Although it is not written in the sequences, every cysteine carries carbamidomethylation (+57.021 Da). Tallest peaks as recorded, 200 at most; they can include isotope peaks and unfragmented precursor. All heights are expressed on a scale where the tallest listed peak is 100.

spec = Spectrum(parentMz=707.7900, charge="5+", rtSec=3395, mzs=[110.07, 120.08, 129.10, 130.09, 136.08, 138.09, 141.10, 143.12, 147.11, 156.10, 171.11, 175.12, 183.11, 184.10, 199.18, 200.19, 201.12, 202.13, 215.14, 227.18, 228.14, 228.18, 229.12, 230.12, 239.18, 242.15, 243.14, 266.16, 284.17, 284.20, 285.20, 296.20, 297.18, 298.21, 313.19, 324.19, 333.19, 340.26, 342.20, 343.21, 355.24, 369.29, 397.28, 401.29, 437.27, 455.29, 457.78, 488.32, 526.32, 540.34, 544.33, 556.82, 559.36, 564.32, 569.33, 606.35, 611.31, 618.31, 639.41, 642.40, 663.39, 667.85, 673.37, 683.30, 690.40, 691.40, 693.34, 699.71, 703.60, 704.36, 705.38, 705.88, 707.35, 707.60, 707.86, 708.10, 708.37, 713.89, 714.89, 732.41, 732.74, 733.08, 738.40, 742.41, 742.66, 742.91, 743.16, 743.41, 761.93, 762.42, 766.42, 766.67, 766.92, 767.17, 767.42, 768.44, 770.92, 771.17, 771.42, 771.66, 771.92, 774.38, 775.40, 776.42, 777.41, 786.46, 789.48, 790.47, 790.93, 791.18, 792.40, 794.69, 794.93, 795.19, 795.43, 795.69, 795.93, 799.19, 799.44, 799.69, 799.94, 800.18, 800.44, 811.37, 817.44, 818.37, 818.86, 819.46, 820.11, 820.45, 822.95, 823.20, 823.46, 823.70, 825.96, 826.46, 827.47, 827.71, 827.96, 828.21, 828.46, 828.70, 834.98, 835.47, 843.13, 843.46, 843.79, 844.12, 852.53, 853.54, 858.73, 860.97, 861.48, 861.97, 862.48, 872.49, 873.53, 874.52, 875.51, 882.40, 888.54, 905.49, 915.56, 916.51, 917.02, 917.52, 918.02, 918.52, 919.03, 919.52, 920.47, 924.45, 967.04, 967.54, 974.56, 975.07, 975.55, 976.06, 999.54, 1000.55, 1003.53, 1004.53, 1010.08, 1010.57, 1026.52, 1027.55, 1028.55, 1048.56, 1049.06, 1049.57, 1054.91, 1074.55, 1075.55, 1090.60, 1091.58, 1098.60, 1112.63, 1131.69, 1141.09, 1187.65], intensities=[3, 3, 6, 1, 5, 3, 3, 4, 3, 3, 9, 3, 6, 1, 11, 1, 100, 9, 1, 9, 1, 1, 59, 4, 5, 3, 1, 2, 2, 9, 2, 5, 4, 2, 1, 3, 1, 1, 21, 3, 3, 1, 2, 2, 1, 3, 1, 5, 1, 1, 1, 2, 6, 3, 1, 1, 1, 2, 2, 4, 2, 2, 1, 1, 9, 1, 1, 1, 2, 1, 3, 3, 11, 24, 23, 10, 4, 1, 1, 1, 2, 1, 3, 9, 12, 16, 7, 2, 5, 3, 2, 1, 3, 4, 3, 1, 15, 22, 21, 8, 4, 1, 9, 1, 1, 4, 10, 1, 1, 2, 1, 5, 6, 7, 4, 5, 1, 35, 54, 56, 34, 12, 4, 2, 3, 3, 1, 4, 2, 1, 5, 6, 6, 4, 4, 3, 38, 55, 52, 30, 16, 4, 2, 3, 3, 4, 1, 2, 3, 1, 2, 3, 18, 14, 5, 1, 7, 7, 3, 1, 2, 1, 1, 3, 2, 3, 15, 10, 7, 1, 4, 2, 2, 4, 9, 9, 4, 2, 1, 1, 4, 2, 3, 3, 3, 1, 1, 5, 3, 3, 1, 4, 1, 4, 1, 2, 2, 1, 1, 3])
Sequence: DLILNPRSVAGGFVYTYKLVNNGEKLEFLHK (prob. 0.90)
Elemental formula: C164H256N42O45; Monoisotopic mass: 3533.9035 Da; Precursor mass error: +2.9 ppm; Intensity explained: 25%; Precursor neutral mass: 3533.914 Da
Annotated peaks: 147.11 (y1) | 284.17 (y2) | 544.33 (y4) | 673.37 (y5) | 786.46 (y6) | 457.78 (y7 2+) | 770.92 (y13 2+) | 834.98 (y14 2+) | 916.51 (y15 2+) | 967.04 (y16 2+) | 1048.56 (y17 2+) | 732.41 (y18 3+) | 843.13 (y22 3+) | 1027.55 (y27 3+) | 229.12 (b2) | 342.20 (b3) | 455.29 (b4) | 569.33 (b5) | 129.10 (y1-H2O) | 130.09 (y1-NH3) | 266.16 (y2-H2O) | 768.44 (y6-H2O) | 705.38 (y12-H2O 2+) | 761.93 (y13-H2O 2+) | 762.42 (y13-NH3 2+) | 324.19 (b3-H2O) | 437.27 (b4-H2O) | 201.12 (a2) | 228.14 (internal VAG) | 340.26 (internal LIL) | 343.21 (internal RSV) | 110.07 (imm(H)) | 120.08 (imm(F)) | 136.08 (imm(Y)) | 202.13 (a2 13C) | 230.12 (b2 13C) | 705.88 (y12-H2O 2+ 13C) | 732.74 (y18 3+ 13C) | 733.08 (y18 3+ 13C2) | 771.42 (y13 2+ 13C) | 771.92 (y13 2+ 13C2) | 843.46 (y22 3+ 13C) | 917.02 (y15 2+ 13C) | 917.52 (y15 2+ 13C2) | 967.54 (y16 2+ 13C) | 1049.06 (y17 2+ 13C)

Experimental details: Species sampled: Homo sapiens. Peptides were produced with trypsin as the protease. Frag. method: HCD.